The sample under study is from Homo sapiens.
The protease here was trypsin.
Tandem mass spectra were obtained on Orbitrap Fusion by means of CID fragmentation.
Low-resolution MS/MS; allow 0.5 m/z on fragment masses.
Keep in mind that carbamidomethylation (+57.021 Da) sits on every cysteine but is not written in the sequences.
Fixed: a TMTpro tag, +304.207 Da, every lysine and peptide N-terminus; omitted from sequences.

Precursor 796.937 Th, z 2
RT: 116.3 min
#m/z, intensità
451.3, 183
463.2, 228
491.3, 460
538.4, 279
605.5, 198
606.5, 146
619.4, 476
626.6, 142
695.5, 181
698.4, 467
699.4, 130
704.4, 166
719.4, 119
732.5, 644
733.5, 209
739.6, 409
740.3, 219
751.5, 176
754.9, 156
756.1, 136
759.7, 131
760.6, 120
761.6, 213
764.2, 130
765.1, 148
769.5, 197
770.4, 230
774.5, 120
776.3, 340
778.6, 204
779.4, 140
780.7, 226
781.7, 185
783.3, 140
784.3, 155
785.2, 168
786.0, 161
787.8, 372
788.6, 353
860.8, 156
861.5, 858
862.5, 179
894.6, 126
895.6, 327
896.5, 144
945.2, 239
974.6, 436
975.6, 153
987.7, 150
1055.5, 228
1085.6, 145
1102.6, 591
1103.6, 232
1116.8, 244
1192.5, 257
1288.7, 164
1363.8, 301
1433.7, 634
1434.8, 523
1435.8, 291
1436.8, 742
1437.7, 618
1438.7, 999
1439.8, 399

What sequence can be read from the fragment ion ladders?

The precursor m/z of 796.937 at charge 2+ translates to a neutral mass of 1591.859 Da.

Starting from water plus a proton (19.018), the y series reads from the C-terminus:
y1 451.3: +432.3 = K(+304.21)
y2 538.4: +87.1 = S
y3 698.4: +160.0 = C(+57.02)
y4 861.5: +163.1 = Y
y5 974.6: +113.1 = L/I
y6 1102.6: +128.0 = Q
From the end of the y ladder to the whole peptide (MH+): 490.3 = W with the terminal +304.21

b series (read from the N-terminus; start 1.007, a proton):
b1 491.3: +490.3 = W with the terminal +304.21
b2 619.4: +128.1 = Q
b3 732.5: +113.1 = L/I
b4 895.6: +163.1 = Y
b5 1055.5: +159.9 = C(+57.02)
Final b -> MH+ less water: 519.4 = a gap that fits K(+304.21) + S (order open)

Result: WQIYCSK, 1591.868 Da (calculated). The masses do not tell L from I, so that choice is not read from the ladders.

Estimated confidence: very high
Peaks accounted for: 451.3 y1 | 463.2 a1 | 491.3 b1 | 538.4 y2 | 619.4 b2 | 698.4 y3 | 699.4 y3 iso1 | 704.4 a3 | 732.5 b3 | 733.5 b3 iso1 | 787.8 precursor-18^2 | 861.5 y4 | 862.5 y4 iso1 | 895.6 b4 | 896.5 b4 iso1 | 974.6 y5 | 975.6 y5 iso1 | 1055.5 b5 | 1102.6 y6 | 1103.6 y6 iso1